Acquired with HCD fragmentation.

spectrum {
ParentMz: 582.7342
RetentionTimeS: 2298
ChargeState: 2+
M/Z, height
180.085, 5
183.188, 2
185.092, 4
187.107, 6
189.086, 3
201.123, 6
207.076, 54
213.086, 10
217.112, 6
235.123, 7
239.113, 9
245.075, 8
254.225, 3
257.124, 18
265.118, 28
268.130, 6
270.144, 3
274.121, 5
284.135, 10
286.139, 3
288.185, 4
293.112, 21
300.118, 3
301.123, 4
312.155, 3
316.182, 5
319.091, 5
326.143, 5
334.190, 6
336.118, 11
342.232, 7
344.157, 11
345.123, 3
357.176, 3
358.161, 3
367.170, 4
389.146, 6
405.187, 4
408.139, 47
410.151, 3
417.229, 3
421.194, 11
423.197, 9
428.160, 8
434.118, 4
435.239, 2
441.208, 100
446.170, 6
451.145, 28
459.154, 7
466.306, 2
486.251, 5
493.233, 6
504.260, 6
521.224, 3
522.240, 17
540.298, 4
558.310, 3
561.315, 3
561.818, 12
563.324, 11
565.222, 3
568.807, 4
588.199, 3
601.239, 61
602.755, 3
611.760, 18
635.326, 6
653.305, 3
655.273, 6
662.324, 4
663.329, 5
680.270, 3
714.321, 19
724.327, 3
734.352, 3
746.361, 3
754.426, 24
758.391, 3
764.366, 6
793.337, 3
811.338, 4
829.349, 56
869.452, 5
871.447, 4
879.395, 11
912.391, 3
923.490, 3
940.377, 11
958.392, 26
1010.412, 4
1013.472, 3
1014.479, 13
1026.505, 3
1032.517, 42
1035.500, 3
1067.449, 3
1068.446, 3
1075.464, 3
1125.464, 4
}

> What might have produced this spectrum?
1. (+43.01)-YEDIC(+57.02)PSTH: 99%

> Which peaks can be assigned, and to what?
185.092 -> int PS, 189.086 -> int ST, 207.076 -> b1, 239.113 -> y2-H2O, 245.075 -> int ED, 257.124 -> y2, 268.130 -> int PST-H2O, 274.121 -> int IC(+57.02), 286.139 -> int PST, 301.123 -> y5(2+), 326.143 -> y3-H2O, 336.118 -> b2, 344.157 -> y3, 345.123 -> int C(+57.02)PS, 358.161 -> int EDI, 389.146 -> int DIC(+57.02), 423.197 -> y4-H2O, 441.208 -> y4, 446.170 -> int C(+57.02)PST, 451.145 -> b3, 601.239 -> y5, 714.321 -> y6, 811.338 -> y7-H2O, 829.349 -> y7, 940.377 -> y8-H2O, 958.392 -> y8

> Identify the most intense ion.
m/z 441.208, ion y4, the last 4 residues (PSTH), charge 1+.

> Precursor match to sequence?
That is an error of -1.3 ppm, since the calculated m/z is 582.7349.

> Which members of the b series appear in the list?
b1, b2 and b3.